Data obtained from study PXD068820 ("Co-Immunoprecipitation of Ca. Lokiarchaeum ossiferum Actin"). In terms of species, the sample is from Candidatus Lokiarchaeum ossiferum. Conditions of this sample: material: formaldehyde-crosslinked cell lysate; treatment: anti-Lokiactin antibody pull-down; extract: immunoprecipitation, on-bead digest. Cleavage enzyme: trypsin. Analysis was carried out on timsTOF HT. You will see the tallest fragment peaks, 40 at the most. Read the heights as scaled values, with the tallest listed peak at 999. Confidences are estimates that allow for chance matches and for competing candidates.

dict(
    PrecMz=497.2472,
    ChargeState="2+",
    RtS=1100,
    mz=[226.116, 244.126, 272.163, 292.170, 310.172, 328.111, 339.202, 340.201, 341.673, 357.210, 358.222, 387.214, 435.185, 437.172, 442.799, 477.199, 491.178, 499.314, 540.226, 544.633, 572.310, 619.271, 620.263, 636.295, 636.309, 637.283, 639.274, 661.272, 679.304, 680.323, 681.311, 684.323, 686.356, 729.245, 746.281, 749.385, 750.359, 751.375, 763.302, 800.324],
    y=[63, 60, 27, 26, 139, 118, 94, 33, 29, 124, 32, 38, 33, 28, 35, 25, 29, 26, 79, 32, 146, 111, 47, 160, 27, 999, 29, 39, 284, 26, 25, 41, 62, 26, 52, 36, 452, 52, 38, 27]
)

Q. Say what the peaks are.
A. y(2) at 310.172 | y(4) at 540.226 | y(5) at 637.283 | y(6) at 750.359 | b(2) at 244.126 | b(3) at 357.210 | b(6) at 684.323 | y(5)-H2O at 619.271 | y(5)-NH3 at 620.263 | b(2)-H2O at 226.116 | b(3)-H2O at 339.202 | int(PN(deam)D) at 328.111

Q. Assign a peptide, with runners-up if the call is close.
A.
#1 DKIPN(deam)DYK	90%